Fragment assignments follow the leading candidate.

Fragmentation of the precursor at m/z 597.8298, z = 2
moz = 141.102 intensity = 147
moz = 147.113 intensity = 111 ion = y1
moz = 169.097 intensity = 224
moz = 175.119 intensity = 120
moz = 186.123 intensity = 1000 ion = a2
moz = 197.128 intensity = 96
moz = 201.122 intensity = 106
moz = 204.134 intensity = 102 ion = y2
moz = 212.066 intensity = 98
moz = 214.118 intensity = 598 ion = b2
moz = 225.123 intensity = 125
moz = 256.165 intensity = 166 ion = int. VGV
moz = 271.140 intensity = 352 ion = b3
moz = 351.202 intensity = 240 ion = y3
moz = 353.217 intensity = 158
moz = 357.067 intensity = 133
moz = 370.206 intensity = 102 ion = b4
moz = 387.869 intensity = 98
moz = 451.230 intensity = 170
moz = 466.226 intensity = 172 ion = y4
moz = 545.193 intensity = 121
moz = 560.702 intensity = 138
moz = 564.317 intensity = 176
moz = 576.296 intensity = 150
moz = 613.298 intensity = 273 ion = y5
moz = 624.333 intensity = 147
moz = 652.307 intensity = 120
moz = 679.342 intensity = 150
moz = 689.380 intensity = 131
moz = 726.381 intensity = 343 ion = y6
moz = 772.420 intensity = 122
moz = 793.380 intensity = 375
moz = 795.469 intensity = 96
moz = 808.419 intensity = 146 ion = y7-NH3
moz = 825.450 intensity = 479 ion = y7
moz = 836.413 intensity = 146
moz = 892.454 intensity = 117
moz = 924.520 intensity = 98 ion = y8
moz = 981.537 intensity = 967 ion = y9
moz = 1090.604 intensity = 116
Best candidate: NVGVVLFN[Deamidated]FGK - confident, 99%
Modified residues: deamidation on N8; Precursor error: +0.5 ppm; Protein: Deoxyuridine 5'-triphosphate nucleotidohydrolase, mitochondrial (DUT, P33316); Measured neutral mass: 1193.645 Da; Order not shown by the fragments: N1-V2

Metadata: Taxon: Homo sapiens. Recorded for this sample: strain: NB4; material: cells; medium: RPMI-1640; method: label-free nanoLC-MS/MS, Q Exactive, Top10 HCD. Precursor fragmentation: HCD.